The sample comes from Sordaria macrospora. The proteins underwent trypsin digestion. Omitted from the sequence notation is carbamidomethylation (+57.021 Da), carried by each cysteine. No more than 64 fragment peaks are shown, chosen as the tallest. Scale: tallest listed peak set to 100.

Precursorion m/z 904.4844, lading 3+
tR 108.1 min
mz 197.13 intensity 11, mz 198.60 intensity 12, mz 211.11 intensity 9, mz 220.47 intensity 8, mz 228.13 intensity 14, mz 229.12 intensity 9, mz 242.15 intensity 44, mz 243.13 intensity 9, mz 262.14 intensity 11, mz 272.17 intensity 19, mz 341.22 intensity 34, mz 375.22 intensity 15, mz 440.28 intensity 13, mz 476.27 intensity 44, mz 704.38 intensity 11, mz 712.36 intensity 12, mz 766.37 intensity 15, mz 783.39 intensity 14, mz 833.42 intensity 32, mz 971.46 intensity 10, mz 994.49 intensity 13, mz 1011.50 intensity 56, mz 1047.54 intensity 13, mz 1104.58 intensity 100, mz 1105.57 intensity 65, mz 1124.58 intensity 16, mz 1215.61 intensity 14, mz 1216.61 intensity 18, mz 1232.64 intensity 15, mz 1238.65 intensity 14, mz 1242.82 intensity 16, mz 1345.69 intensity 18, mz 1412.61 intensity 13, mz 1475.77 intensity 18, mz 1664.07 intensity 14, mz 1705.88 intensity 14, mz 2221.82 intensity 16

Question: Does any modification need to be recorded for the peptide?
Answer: Negative.

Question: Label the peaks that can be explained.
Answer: 211.11 -> VE-18 internal; 228.13 -> QV internal; 229.12 -> VE internal; 242.15 -> b2; 243.13 -> LE internal; 262.14 -> y2; 341.22 -> b3; 375.22 -> y3; 476.27 -> y4; 704.38 -> y6; 712.36 -> b6; 766.37 -> b7-17; 783.39 -> b7; 833.42 -> y7; 994.49 -> b9-17; 1011.50 -> b9; 1047.54 -> y9; 1104.58 -> y10; 1124.58 -> b10; 1215.61 -> y11-17; 1216.61 -> y11-17 iso1; 1232.64 -> y11; 1345.69 -> y12

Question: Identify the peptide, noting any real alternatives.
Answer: IQVENQALDLLEIQGTLEEVTLDK
Confidence: 99%
Other candidates: none close

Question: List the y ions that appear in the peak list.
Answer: y2, y3, y4, y6, y7, y9, y10, y11 and y12.

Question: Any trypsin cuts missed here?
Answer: Count: 0.

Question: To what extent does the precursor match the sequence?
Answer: Theory gives m/z 904.4832; the error is then +1.4 ppm.

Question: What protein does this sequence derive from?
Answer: Inosine triphosphate pyrophosphatase (SMACR_04510, A0A8S8ZZI9), residues 33 to 56.